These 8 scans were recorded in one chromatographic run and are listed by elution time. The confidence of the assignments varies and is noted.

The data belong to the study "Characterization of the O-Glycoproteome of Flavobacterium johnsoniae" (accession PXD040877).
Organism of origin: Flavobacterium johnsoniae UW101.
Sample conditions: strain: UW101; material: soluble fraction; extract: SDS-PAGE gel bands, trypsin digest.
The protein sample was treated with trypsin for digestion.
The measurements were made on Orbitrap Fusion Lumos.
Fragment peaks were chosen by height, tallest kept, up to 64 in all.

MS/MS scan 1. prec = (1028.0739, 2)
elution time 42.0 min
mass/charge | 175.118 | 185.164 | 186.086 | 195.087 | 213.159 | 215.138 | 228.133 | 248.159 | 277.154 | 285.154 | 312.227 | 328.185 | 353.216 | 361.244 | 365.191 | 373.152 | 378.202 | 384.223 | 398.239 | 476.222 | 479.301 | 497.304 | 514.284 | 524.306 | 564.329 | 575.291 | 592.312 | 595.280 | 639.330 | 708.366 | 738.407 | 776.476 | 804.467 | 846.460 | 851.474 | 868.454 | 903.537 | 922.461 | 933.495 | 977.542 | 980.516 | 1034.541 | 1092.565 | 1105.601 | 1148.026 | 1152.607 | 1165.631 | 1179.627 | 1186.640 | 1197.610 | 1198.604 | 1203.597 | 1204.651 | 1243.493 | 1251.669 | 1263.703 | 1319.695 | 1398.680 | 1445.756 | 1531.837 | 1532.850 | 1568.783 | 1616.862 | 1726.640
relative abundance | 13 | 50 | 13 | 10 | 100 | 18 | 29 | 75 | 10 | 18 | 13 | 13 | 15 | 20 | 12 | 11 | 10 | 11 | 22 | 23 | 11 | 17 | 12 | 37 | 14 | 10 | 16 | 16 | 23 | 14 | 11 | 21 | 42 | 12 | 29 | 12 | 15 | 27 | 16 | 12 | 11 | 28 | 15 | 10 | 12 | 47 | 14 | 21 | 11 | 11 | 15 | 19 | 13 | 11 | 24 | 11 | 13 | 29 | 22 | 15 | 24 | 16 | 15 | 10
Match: VLVQGIGHVGE[+14.0157]TLVDYLTK
Certainty: probable
PTMs: methylation on E11
Explained intensity: 61%
Labelled peaks:
m/z 213.159: b2
m/z 248.159: y2
m/z 185.164: a2
m/z 1152.607: y10
m/z 804.467: b8
m/z 524.306: y4
m/z 851.474: y7
m/z 228.133: internal-VQ
m/z 1532.850: b15 isotope
m/z 1251.669: y11
m/z 639.330: y5
m/z 1445.756: y13
m/z 398.239: internal-LVQG
m/z 776.476: a8
m/z 361.244: y3
m/z 215.138: internal-TL
m/z 285.154: internal-VQG
m/z 497.304: b5
m/z 1531.837: b15
m/z 903.537: b9
m/z 312.227: b3
m/z 328.185: internal-LVD
m/z 186.086: internal-QG
m/z 1204.651: b12
m/z 365.191: internal-GIGH
m/z 479.301: b5-H2O
m/z 1186.640: b12-H2O
m/z 738.407: y6
m/z 378.202: internal-YLT
m/z 277.154: internal-YL
m/z 195.087: internal-GH

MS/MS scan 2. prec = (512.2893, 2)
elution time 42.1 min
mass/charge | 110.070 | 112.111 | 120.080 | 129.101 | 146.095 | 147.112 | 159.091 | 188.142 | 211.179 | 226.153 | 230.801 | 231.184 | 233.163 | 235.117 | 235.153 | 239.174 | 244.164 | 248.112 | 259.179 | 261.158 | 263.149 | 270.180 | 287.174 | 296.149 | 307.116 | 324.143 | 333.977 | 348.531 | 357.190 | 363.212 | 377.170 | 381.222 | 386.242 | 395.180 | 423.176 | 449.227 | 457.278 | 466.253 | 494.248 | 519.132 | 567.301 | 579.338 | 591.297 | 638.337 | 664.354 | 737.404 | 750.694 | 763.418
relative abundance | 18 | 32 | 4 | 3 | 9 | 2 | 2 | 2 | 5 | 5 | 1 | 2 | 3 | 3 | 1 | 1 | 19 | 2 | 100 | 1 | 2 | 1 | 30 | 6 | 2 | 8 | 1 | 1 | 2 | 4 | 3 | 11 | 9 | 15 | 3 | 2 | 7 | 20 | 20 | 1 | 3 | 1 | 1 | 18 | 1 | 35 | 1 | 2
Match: [+26.0157]-FLVAWHPK
Certainty: likely
Labelled peaks:
m/z 259.179: a2
m/z 737.404: y6
m/z 287.174: b2
m/z 494.248: internal-VAWH
m/z 244.164: y2
m/z 638.337: y5
m/z 110.070: imm(H)
m/z 395.180: internal-AWH
m/z 381.222: y3
m/z 146.095: a1
m/z 386.242: b3
m/z 324.143: internal-WH
m/z 457.278: b4
m/z 296.149: internal-WH-CO
m/z 226.153: y2-H2O
m/z 120.080: imm(F)
m/z 363.212: y3-H2O
m/z 567.301: y4
m/z 235.117: internal-HP
m/z 129.101: y1-H2O
m/z 147.112: y1
m/z 357.190: internal-VAW
m/z 159.091: imm(W)

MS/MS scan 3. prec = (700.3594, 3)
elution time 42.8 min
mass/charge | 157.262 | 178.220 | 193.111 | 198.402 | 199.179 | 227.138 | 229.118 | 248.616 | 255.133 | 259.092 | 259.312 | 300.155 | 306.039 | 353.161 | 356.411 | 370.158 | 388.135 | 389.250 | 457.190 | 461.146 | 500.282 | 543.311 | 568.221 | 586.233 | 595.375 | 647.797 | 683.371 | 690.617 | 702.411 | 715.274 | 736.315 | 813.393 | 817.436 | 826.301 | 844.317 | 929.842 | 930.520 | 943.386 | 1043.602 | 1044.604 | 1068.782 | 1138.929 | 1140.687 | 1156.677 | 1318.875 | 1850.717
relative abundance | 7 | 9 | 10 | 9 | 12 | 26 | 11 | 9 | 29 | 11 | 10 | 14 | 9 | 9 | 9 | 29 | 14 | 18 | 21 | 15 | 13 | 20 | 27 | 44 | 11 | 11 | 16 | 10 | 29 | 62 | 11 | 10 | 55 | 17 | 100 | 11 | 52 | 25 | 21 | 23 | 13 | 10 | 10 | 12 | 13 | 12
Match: [+26.0157]-VEDSEEEVILLDAIENKK
Certainty: probable
PTMs: an acetaldehyde adduct on the N-terminus
Explained intensity: 73%
Labelled peaks:
m/z 844.317: b7
m/z 715.274: b6
m/z 817.436: y7
m/z 930.520: y8
m/z 586.233: b5
m/z 370.158: b3
m/z 702.411: y6
m/z 255.133: b2
m/z 568.221: b5-H2O
m/z 227.138: a2
m/z 943.386: b8
m/z 1044.604: y9 isotope
m/z 457.190: b4
m/z 1043.602: y9
m/z 389.250: y3
m/z 826.301: b7-H2O
m/z 461.146: internal-EDSE
m/z 300.155: internal-LDA
m/z 388.135: internal-EEE
m/z 500.282: y4-H2O
m/z 1156.677: y10
m/z 229.118: internal-EV
m/z 259.092: internal-EE

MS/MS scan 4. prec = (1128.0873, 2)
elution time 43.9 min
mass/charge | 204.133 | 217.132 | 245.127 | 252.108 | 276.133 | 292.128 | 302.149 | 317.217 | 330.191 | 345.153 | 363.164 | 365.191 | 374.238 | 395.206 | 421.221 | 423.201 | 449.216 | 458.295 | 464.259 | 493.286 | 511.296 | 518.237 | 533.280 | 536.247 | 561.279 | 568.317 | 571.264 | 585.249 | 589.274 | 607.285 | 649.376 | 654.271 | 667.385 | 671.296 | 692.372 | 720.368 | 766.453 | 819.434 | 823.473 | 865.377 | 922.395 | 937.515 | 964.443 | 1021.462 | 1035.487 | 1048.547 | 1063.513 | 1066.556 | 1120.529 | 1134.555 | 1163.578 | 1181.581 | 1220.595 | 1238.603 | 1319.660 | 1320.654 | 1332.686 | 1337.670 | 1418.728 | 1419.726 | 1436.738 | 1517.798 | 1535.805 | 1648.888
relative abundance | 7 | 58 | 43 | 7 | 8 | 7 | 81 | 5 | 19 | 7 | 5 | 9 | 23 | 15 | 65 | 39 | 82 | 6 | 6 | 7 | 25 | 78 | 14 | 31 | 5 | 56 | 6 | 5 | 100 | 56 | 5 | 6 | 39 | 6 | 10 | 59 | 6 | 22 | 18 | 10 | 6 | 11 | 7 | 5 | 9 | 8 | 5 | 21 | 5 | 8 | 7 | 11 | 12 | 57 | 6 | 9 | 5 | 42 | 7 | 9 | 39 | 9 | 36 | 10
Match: [+26.0157]-AFGFSAIVVVGDENGVVGHGLGK
Certainty: probable
PTMs: an acetaldehyde adduct on the N-terminus
Explained intensity: 85%
Labelled peaks:
m/z 589.274: b6-H2O
m/z 449.216: b4
m/z 302.149: b3
m/z 518.237: b5-H2O
m/z 421.221: a4
m/z 720.368: b7
m/z 217.132: a2
m/z 1238.603: y13
m/z 568.317: y6
m/z 607.285: b6
m/z 245.127: b2
m/z 1337.670: y14
m/z 667.385: y7
m/z 1436.738: y15
m/z 1535.805: y16
m/z 536.247: b5
m/z 511.296: y5
m/z 374.238: y4
m/z 819.434: b8
m/z 1066.556: y11
m/z 823.473: y9
m/z 1220.595: y13-H2O
m/z 937.515: y10
m/z 1181.581: y12
m/z 692.372: a7
m/z 1648.888: y17
m/z 365.191: internal-GHGL
m/z 1517.798: y16-H2O
m/z 1320.654: y14-NH3
m/z 1419.726: y15-NH3
m/z 1048.547: y11-H2O
m/z 292.128: internal-GFS
m/z 252.108: internal-GHG
m/z 1418.728: y15-H2O
m/z 204.133: y2
m/z 1163.578: y12-H2O
m/z 1319.660: y14-H2O
m/z 766.453: y8
m/z 363.164: internal-GFSA
m/z 317.217: y3

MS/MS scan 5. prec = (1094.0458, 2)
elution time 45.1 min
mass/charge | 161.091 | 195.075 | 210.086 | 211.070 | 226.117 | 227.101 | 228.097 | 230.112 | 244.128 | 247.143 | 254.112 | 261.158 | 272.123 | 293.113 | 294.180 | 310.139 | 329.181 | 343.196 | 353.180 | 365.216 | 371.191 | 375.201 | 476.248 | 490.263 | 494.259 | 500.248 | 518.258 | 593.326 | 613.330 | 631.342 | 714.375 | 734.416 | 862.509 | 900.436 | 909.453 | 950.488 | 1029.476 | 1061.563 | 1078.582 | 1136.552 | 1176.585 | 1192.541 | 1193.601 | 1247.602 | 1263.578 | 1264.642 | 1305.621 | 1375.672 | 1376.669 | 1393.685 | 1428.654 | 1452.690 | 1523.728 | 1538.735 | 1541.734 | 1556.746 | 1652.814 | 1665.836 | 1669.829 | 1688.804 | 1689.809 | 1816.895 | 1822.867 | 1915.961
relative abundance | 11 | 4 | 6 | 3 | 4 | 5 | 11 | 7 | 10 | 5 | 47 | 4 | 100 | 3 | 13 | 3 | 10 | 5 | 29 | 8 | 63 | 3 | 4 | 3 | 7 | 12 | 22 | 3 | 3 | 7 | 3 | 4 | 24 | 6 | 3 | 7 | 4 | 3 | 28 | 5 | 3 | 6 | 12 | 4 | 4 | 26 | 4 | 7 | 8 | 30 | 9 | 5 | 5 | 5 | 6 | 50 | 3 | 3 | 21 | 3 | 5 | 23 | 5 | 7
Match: [+42.0106]-TQVFLYEADTDRLVEAFK
Certainty: probable
PTMs: acetylation on the N-terminus
Explained intensity: 82%
Labelled peaks:
m/z 272.123: b2
m/z 371.191: b3
m/z 1556.746: y13
m/z 254.112: b2-H2O
m/z 1393.685: y12
m/z 353.180: b3-H2O
m/z 1078.582: y9
m/z 1264.642: y11
m/z 862.509: y7
m/z 1816.895: y15
m/z 518.258: b4
m/z 1669.829: y14
m/z 294.180: y2
m/z 500.248: b4-H2O
m/z 1193.601: y10
m/z 244.128: a2
m/z 365.216: y3
m/z 1376.669: y12-NH3
m/z 1915.961: y16
m/z 631.342: b5
m/z 494.259: y4
m/z 1375.672: y12-H2O
m/z 1192.541: b10-H2O
m/z 900.436: y15-NH3 2+
m/z 247.143: internal-VF
m/z 343.196: a3
m/z 1822.867: b15
m/z 1538.735: y13-H2O
m/z 261.158: internal-FL
m/z 476.248: y4-H2O
m/z 1652.814: y14-NH3
m/z 1176.585: y10-NH3
m/z 490.263: a4
m/z 593.326: y5
m/z 613.330: b5-H2O
m/z 293.113: internal-YE
m/z 375.201: internal-QVF
m/z 1061.563: y9-NH3

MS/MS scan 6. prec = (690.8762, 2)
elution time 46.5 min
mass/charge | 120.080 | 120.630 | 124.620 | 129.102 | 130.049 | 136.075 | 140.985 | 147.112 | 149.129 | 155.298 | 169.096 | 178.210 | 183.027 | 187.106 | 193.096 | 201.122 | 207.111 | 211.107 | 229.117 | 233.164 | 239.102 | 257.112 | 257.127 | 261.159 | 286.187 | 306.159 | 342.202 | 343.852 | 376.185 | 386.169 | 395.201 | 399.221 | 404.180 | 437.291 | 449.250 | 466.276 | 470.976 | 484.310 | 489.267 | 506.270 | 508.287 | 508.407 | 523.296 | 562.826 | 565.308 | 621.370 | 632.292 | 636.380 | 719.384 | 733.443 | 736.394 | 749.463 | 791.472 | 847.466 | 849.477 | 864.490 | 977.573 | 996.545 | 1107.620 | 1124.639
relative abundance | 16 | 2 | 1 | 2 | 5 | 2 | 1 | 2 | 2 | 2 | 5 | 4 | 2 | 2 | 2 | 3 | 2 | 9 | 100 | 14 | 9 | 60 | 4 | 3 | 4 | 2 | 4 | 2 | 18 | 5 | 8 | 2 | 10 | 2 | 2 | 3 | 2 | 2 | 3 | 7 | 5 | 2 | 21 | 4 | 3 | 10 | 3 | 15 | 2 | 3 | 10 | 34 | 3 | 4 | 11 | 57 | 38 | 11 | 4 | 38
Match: [+42.0106]-DVFIDLLGYRK
Certainty: possible
Labelled peaks:
m/z 229.117: a2
m/z 257.112: b2
m/z 864.490: y7
m/z 977.573: y8
m/z 1124.639: y9
m/z 749.463: y6
m/z 523.296: y4
m/z 376.185: a3
m/z 120.080: imm(F)
m/z 636.380: y5
m/z 233.164: internal-FI-CO
m/z 404.180: b3
m/z 239.102: b2-H2O
m/z 506.270: y4-NH3
m/z 130.049: a1
m/z 386.169: b3-H2O
m/z 342.202: internal-IDL
m/z 562.826: y9 2+
m/z 847.466: y7-NH3
m/z 286.187: y2-NH3
m/z 1107.620: y9-NH3
m/z 466.276: y3
m/z 261.159: internal-FI
m/z 489.267: internal-FIDL
m/z 632.292: b5
m/z 449.250: y3-NH3
m/z 147.112: y1
m/z 399.221: internal-DLLG
m/z 136.075: imm(Y)
m/z 129.102: y1-H2O

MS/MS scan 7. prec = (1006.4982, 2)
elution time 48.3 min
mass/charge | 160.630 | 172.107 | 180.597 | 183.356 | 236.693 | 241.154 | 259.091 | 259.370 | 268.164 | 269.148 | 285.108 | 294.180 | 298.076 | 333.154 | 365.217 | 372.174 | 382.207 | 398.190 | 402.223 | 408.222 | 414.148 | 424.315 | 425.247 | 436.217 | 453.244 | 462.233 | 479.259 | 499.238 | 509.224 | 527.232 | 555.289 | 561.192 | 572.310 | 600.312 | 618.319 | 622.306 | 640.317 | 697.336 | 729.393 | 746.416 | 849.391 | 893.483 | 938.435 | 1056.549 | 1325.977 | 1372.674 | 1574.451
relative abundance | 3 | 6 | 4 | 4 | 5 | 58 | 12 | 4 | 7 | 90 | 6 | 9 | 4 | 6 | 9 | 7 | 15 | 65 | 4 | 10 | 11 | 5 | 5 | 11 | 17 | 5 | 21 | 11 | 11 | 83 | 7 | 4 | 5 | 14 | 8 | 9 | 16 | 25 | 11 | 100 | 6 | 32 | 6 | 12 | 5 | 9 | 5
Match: [+26.0157]-IEEELGSTAYFPGLNAFK
Certainty: probable
PTMs: an acetaldehyde adduct on the N-terminus
Explained intensity: 85%
Labelled peaks:
m/z 746.416: y7
m/z 269.148: b2
m/z 527.232: b4
m/z 398.190: b3
m/z 241.154: a2
m/z 893.483: y8
m/z 697.336: b6
m/z 479.259: y4
m/z 453.244: internal-PGLNA
m/z 640.317: b5
m/z 382.207: internal-PGLN
m/z 600.312: internal-PGLNAF
m/z 1056.549: y9
m/z 259.091: internal-EE
m/z 499.238: a4
m/z 509.224: b4-H2O
m/z 729.393: y7-NH3
m/z 365.217: y3
m/z 1372.674: y13
m/z 294.180: y2
m/z 622.306: b5-H2O
m/z 372.174: internal-EEL
m/z 268.164: internal-PGL
m/z 938.435: b9-H2O
m/z 333.154: internal-NAF
m/z 462.233: y4-NH3

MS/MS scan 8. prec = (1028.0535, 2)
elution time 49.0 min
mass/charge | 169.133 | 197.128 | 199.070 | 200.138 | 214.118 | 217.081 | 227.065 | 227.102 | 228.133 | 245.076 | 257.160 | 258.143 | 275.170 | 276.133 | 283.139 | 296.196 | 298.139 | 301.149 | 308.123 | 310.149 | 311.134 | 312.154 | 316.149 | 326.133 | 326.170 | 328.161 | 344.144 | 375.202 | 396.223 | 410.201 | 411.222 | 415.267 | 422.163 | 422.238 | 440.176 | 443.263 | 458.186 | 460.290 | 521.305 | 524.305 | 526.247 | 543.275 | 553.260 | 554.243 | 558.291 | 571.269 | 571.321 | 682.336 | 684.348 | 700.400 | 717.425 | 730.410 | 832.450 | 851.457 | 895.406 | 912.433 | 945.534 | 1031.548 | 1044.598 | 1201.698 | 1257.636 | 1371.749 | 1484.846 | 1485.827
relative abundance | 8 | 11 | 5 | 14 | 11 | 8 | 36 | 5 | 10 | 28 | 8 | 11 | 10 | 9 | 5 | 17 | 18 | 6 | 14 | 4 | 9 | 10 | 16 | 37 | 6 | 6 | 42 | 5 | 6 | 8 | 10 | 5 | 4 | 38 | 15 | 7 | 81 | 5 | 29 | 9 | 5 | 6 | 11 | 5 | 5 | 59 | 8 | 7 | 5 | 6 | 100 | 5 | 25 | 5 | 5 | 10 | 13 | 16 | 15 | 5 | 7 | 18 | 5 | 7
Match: [+42.0106]-DSVNIIGNGVVIDPVVFQK
Certainty: probable
PTMs: acetylation on the N-terminus
Explained intensity: 84%
Labelled peaks:
m/z 717.425: y6
m/z 458.186: b4
m/z 571.269: b5
m/z 344.144: b3
m/z 422.238: y3
m/z 326.133: b3-H2O
m/z 227.065: b2-H2O
m/z 521.305: y4
m/z 245.076: b2
m/z 832.450: y7
m/z 1371.749: y13
m/z 296.196: internal-PVV
m/z 316.149: a3
m/z 440.176: b4-H2O
m/z 1044.598: y9
m/z 200.138: internal-NI-CO
m/z 945.534: y8
m/z 258.143: y2-NH3
m/z 214.118: internal-VN
m/z 553.260: b5-H2O
m/z 197.128: internal-PV
m/z 912.433: b9
m/z 228.133: internal-NI
m/z 411.222: internal-DPVV
m/z 275.170: y2
m/z 312.154: internal-DPV
m/z 276.133: internal-FQ
m/z 257.160: y2-H2O
m/z 217.081: a2
m/z 571.321: internal-PVVFQ
m/z 169.133: internal-PV-CO
m/z 443.263: internal-PVVF
m/z 328.161: internal-GNGV
m/z 543.275: a5
m/z 326.170: internal-IDP
m/z 700.400: y6-NH3
m/z 301.149: internal-SVN
m/z 554.243: b5-NH3
m/z 684.348: b6
m/z 283.139: internal-SVN-H2O
m/z 375.202: internal-VFQ
m/z 895.406: b9-NH3
m/z 1484.846: y14